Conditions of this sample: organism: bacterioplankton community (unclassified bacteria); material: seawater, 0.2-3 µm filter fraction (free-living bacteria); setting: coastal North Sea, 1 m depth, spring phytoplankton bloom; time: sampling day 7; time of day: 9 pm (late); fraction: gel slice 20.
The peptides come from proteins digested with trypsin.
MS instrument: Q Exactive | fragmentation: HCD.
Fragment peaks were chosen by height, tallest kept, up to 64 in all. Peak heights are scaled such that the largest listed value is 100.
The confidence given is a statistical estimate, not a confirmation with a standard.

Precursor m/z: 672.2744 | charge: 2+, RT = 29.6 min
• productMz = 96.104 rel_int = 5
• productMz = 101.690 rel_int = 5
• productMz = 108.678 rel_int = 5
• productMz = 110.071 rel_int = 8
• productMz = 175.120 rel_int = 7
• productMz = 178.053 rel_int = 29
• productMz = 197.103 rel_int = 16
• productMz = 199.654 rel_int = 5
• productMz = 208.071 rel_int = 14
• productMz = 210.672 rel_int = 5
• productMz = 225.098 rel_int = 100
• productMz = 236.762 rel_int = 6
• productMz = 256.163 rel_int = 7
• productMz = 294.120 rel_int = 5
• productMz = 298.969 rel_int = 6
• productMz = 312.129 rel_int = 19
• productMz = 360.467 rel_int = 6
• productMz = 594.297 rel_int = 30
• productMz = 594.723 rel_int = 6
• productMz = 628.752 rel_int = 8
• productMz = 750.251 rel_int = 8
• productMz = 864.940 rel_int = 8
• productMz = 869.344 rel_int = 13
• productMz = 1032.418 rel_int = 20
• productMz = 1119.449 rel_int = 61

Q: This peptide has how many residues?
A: Residue count: 10.

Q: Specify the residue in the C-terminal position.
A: Residue: glutamine (Q).

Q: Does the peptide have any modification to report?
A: Yes, record carbamidomethylation on C5.

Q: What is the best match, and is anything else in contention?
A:
- SHSYC[Carbamidomethyl]DYRQQ (confidence 99%)

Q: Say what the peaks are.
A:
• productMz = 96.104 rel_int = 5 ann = ?
• productMz = 101.690 rel_int = 5 ann = ?
• productMz = 108.678 rel_int = 5 ann = ?
• productMz = 110.071 rel_int = 8 ann = immonium H
• productMz = 175.120 rel_int = 7 ann = ?
• productMz = 178.053 rel_int = 29 ann = ?
• productMz = 197.103 rel_int = 16 ann = a_2
• productMz = 199.654 rel_int = 5 ann = ?
• productMz = 208.071 rel_int = 14 ann = ?
• productMz = 210.672 rel_int = 5 ann = ?
• productMz = 225.098 rel_int = 100 ann = b_2
• productMz = 236.762 rel_int = 6 ann = ?
• productMz = 256.163 rel_int = 7 ann = ?
• productMz = 294.120 rel_int = 5 ann = b_3-18
• productMz = 298.969 rel_int = 6 ann = ?
• productMz = 312.129 rel_int = 19 ann = b_3
• productMz = 360.467 rel_int = 6 ann = ?
• productMz = 594.297 rel_int = 30 ann = y_4
• productMz = 594.723 rel_int = 6 ann = ?
• productMz = 628.752 rel_int = 8 ann = y_9^2+
• productMz = 750.251 rel_int = 8 ann = b_6
• productMz = 864.940 rel_int = 8 ann = ?
• productMz = 869.344 rel_int = 13 ann = ?
• productMz = 1032.418 rel_int = 20 ann = y_7
• productMz = 1119.449 rel_int = 61 ann = y_8

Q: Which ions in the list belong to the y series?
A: y4, y7, y8 and y9.

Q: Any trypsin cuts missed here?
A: 1; cleavage was missed after R8.